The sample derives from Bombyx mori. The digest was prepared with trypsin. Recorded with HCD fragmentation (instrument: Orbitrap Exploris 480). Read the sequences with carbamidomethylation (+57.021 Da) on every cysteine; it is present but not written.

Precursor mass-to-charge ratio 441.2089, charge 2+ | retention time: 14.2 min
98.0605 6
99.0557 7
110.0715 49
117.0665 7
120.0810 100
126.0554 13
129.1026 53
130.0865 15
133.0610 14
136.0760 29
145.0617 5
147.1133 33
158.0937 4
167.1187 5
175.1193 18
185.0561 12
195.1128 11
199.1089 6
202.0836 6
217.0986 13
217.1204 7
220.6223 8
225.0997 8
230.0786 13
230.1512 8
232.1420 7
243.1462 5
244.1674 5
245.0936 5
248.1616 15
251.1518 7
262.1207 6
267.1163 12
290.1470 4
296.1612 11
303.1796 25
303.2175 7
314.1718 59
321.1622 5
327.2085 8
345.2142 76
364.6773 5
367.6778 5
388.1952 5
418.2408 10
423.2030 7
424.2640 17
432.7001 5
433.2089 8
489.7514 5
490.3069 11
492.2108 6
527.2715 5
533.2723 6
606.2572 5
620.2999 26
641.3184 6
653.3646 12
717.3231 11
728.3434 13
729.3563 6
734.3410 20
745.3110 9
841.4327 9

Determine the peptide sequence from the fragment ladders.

The uncharged mass of the precursor at m/z 441.2089 (2+) is 880.403 Da.

y series, C-terminal residue first, counted from water plus a proton (19.018):
y1 147.1133: +128.0955 = K
y2 303.2175: +156.1042 = R
y3 418.2408: +115.0233 = D
y4 533.2723: +115.0315 = D
y5 620.2999: +87.0276 = S
y6 734.3410: +114.0411 = N
Between the last y ion and the whole peptide (MH+): 147.07 = F

Sequence matched: FNSDDRK (theoretical mass 880.404 Da).

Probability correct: 0.99
Interpreted peaks:
imm. F: 120.08
y1-H2O: 129.10
y1-NH3: 130.09
y1: 147.11
b2-NH3: 245.09
b2: 262.12
y2: 303.22
a3: 321.16
y6++: 367.68
y3: 418.24
prec-NH3++: 432.70
y4: 533.27
y5: 620.30
y6-NH3: 717.32
y6: 734.34
Probably mixed in: GSNSHLSNSHAGR, 3+, precursor 441.88. Ions: b2 145.06, y1 175.12, y2 232.14, y3 303.18, y5 527.27, y6 641.32, y7 728.34, y8 841.43